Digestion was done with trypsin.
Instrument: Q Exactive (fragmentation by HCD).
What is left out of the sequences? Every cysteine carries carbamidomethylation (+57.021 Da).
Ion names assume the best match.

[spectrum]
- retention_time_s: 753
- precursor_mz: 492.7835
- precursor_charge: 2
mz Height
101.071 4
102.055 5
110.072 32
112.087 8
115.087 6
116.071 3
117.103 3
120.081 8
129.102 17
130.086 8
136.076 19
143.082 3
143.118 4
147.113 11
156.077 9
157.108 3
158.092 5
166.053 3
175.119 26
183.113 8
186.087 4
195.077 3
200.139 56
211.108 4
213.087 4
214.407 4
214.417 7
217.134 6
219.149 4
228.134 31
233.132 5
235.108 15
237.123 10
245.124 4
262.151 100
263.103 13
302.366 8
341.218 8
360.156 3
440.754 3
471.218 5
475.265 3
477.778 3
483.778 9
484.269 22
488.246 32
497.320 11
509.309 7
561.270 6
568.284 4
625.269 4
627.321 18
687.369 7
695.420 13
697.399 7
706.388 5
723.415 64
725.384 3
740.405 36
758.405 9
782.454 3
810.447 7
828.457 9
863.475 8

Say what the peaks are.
{"y1+ +R": 175.119, "y2+ +S": 262.151, "y4+ +PE": 488.246, "b2+ +NL": 228.134, "b3+ +L": 341.218, "b4+ +R": 497.320, "b6+ +PE": 723.415, "b7+ +S": 810.447, "y1-H2O+": 157.108, "y1-NH3+": 158.092, "y2-NH3+": 245.124, "y4-NH3+": 471.218, "y5-NH3+": 627.321, "y6-NH3+": 740.405, "b2-NH3+": 211.108, "b6-NH3+": 706.388, "a2+": 200.139, "a6+": 695.420, "a7+": 782.454, "parent-H2O++": 483.778, "parent-NH3++": 484.269, "immonium E": 102.055, "immonium R-NH3": 112.087}

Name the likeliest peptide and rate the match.
1. NLLRPESR, 0.98